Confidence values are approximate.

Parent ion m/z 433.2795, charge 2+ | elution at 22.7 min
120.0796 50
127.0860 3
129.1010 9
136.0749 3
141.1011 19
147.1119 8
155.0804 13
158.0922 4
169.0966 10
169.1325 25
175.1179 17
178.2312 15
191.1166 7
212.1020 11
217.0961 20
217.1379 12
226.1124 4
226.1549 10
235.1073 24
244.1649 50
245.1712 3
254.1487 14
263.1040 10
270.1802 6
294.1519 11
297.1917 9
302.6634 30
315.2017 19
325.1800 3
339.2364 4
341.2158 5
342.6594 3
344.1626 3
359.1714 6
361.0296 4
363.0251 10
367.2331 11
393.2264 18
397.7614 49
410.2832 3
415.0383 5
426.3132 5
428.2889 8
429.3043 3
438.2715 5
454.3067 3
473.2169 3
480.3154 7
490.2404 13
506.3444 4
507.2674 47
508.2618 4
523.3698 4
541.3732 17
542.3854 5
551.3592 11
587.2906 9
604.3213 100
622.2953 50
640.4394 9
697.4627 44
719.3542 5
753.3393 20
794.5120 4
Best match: APGVLIAPK (0.99)
PTMs: none; Chemical formula: C41H72N10O10; Precursor mass error: +1.3 ppm; Cleavages seen: 8 of 8; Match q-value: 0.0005; From protein: Uncharacterized protein (I4F81_002335, A0ACC3BP38)
Annotation: y1 (147.11) | y2 (244.16) | y3 (315.20) | y4 (428.29) | y5 (541.37) | y6 (640.44) | y7 (697.46) | y8 (794.51) | y8^2 (397.76) | b2 (169.10) | b5 (438.27) | b6 (551.36) | y1-18 (129.10) | y2-18 (226.15) | y3-18 (297.19) | a2 (141.10) | internal PGV (254.15) | internal GVL (270.18) | internal PGVL (367.23) | internal PGVLI (480.32)

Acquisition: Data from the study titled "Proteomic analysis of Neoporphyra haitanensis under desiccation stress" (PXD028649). Taxonomy: Pyropia haitanensis. Experimental condition: material: thalli; treatment: desiccation to 5% relative water content. The digest was prepared with trypsin. The peptide ions were fragmented by HCD; the mass spectrometer was Orbitrap Fusion Lumos.